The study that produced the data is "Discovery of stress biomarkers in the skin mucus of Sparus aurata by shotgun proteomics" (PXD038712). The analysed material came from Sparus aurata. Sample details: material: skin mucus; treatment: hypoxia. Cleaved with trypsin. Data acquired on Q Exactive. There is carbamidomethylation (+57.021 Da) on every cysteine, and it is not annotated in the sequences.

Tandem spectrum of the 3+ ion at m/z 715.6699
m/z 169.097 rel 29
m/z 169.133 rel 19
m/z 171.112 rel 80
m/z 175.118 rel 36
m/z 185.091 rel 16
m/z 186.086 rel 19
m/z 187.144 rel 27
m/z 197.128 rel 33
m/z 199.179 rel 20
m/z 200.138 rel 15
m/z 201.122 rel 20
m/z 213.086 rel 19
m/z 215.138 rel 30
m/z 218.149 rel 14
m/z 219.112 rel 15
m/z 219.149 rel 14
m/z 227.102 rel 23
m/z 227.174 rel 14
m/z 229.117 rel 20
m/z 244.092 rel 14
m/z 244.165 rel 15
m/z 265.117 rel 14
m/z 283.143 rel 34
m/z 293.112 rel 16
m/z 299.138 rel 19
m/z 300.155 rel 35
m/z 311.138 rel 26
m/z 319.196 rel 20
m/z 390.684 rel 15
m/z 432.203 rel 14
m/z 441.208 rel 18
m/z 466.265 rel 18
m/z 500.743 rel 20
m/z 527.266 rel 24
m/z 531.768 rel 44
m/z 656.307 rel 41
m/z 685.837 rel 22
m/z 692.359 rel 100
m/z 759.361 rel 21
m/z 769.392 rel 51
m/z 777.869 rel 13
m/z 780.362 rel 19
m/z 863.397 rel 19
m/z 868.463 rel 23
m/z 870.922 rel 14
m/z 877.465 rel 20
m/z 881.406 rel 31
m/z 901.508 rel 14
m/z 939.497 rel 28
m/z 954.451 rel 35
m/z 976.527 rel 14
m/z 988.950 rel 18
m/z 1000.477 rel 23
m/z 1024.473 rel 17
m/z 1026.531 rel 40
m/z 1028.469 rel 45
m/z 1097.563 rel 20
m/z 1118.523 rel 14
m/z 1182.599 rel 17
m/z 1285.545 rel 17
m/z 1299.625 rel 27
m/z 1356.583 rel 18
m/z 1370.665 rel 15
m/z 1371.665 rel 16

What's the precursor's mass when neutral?
First m/z − 1.00728, then × 3: 2143.988 Da.

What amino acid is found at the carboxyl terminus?
It is lysine (K).

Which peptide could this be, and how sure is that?
PAAGRPDDTFYFDPEFTAK
How sure: 99%

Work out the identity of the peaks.
y6 at 692.359; b10 at 1028.469; y8 at 954.451; b9 at 881.406; b2 at 169.097; a10 at 1000.477; y2-NH3 at 201.122; y3 at 319.196; b9-H2O at 863.397; b8 at 780.362; b9++ at 441.208; y4 at 466.265; y17++ at 988.950; y18++ at 1024.473; y2-H2O at 200.138; b8++ at 390.684; b9-H2O++ at 432.203; y2 at 218.149

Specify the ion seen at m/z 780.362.
The signal at m/z 780.362 corresponds to b8, namely the first 8 residues (PAAGRPDD), charge 1+.